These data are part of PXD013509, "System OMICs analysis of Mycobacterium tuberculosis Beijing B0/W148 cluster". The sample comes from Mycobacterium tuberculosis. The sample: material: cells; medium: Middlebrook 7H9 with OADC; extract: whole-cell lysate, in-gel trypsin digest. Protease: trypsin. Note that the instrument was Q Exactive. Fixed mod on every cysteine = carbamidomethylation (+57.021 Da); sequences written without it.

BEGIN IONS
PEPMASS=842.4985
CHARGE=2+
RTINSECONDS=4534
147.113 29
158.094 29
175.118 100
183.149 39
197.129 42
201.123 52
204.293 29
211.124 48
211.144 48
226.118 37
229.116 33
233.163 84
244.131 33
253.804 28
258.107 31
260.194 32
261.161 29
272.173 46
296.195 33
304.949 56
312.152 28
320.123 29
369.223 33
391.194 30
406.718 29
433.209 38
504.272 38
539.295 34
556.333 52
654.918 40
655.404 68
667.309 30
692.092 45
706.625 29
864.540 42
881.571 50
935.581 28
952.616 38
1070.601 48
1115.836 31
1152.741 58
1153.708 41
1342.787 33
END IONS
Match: IFDGVSLALLVGARPR
Match confidence: 0.99
Molecular formula: C77H130N22O20 | Precursor error: -0.4 ppm | Matched intensity: 49% | Cleavages seen: 10 of 15 | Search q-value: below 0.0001 | Source protein: Malate dehydrogenase (mdh, P9WK13) | Protein positions: 78-93 | Precursor neutral mass: 1682.982 Da | Residues whose order the peaks leave open: I1-F2, S6-L7, G12-R14
Fragment annotation:
158.094 → y1-NH3
175.118 → y1
201.123 → int(SL)
226.118 → int(GVS-H2O)
233.163 → a2
244.131 → int(GVS)
261.161 → b2
272.173 → y2
320.123 → int(FDG)
433.209 → b4
556.333 → y5
654.918 → y13++
655.404 → y6
864.540 → y8-NH3
881.571 → y8
935.581 → y9-NH3
952.616 → y9
1152.741 → y11